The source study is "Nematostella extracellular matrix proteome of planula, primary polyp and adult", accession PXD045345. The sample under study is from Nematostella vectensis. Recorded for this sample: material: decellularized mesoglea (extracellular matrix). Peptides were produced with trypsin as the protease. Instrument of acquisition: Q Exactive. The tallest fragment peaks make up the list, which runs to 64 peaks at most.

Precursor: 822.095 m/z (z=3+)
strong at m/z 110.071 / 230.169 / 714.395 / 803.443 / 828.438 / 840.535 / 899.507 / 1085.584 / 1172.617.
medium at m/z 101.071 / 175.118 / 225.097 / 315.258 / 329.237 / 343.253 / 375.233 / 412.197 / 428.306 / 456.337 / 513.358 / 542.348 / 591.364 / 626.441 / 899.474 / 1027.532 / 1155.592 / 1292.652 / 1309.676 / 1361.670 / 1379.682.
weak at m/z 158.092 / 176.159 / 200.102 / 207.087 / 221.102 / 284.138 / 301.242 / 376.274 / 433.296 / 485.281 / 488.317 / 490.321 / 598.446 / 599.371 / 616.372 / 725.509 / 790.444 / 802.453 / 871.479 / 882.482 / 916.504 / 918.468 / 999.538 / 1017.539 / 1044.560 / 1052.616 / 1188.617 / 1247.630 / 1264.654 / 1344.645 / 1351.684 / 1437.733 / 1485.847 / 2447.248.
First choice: (+229.16)-VVNGDNAQQHSWPWQISLR (99%)
Monoisotopic mass: 2463.2610 Da
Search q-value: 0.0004
Protein: Peptidase S1 domain-containing protein (NEMVEDRAFT_v1g105779, A7S5Y0)
Protein's organism: Nematostella vectensis
Measured neutral mass: 2463.263 Da
Order not shown by the fragments: S17-L18
Identified fragments: imm. H = 110.071, y7 = 899.507, whole tag = 230.169, y9 = 1172.617, b5 = 714.395, b6 = 828.438, y8 = 1085.584, imm. Q = 101.071, b8 = 1027.532, b9 = 1155.592, y1 = 175.118, b1 = 329.237, y10 = 1309.676, b2 = 428.306, b7 = 899.474, internal PWQ = 412.197, b11 = 1379.682, b11-H2O = 1361.670, b10 = 1292.652, internal HS = 225.097, b3 = 542.348, y3 = 375.233, a1 = 301.242, internal WP = 284.138, y6 = 802.453, a11 = 1351.684, y4 = 488.317, a7 = 871.479, y5 = 616.372, y7-NH3 = 882.482, y11 = 1437.733, b4 = 599.371, a10 = 1264.654, y1-NH3 = 158.092, internal AQ = 200.102, internal HS-H2O = 207.087, a8 = 999.538